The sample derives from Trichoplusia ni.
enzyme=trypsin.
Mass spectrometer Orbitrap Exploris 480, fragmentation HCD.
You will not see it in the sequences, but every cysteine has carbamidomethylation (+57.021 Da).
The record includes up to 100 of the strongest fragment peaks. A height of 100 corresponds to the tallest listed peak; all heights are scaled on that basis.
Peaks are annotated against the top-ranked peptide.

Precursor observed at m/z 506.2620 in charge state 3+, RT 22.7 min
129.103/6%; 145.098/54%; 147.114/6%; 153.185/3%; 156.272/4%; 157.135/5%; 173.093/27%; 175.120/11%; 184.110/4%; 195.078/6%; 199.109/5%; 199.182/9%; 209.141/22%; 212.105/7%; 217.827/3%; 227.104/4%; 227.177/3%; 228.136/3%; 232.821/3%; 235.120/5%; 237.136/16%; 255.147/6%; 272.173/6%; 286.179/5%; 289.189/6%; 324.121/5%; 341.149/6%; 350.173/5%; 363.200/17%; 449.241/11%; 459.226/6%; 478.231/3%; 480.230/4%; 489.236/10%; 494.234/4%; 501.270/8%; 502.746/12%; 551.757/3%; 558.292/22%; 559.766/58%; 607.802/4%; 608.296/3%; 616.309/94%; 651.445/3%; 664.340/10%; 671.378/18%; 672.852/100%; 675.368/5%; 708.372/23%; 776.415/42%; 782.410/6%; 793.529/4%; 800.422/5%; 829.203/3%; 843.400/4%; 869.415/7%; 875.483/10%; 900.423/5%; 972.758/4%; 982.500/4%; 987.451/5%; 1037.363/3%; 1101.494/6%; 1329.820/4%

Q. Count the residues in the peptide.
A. 14 residues long.

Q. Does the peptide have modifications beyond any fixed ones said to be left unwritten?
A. No, there is none to report.

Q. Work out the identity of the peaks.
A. 175.12 (y1 +R), 363.20 (y3 +ST), 478.23 (y4 +D), 459.23 (y8++), 502.75 (y9++ +S), 559.77 (y10++ +N), 616.31 (y11++ +I), 672.85 (y12++ +I), 708.37 (y13++ +A), 173.09 (b2 +TA), 286.18 (b3 +I), 843.40 (y7-NH3), 900.42 (y8-NH3), 987.45 (y9-NH3), 494.23 (y9-NH3++), 1101.49 (y10-NH3), 607.80 (y11-NH3++), 664.34 (y12-NH3++), 145.10 (a2), 199.18 (int. II-CO), 227.18 (int. II), 228.14 (int. IN)

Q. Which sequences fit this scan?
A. TAIINSGPREDSTR, confident, 99%

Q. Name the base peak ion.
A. m/z 672.852 is assigned as y12++, that is, the last 12 residues (IINSGPREDSTR), charge 2+.

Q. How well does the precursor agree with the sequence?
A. Calc. m/z 506.2620, error 0.0 ppm.

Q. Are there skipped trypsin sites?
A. Yes, 1: after R9.